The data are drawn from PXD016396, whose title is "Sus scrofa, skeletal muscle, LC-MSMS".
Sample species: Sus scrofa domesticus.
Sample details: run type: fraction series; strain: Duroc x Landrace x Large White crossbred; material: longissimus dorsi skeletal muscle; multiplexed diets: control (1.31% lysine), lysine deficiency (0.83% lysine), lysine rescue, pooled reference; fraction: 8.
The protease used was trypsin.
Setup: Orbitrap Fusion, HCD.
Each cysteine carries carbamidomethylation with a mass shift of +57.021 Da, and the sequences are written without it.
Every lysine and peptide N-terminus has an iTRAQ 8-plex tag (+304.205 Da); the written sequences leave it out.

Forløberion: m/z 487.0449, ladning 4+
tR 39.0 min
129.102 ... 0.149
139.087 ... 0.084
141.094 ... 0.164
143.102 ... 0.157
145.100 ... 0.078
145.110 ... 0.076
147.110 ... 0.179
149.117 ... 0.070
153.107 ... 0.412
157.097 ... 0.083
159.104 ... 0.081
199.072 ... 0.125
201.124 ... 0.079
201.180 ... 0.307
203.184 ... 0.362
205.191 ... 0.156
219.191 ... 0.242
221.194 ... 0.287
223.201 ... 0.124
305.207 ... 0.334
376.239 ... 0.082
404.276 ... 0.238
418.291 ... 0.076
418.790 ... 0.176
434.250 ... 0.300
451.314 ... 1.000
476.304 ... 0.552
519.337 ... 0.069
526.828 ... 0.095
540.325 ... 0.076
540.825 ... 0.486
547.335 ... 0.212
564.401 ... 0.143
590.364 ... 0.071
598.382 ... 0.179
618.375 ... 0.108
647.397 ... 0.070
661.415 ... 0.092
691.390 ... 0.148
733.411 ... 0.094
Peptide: VKDEVSDLK (99%)
Modified residues: only the fixed ones | Explained intensity: 41% | Observed mass: 1944.150 Da | Order taken from the database: S6-D7
Fragment annotation: 305.207: tag ion, 404.276: b1, 418.790: b2^2, 451.314: y1, 476.304: b3^2, 540.825: b4^2, 564.401: y2, 590.364: b5^2, 661.415: y3-H2O, 691.390: b7^2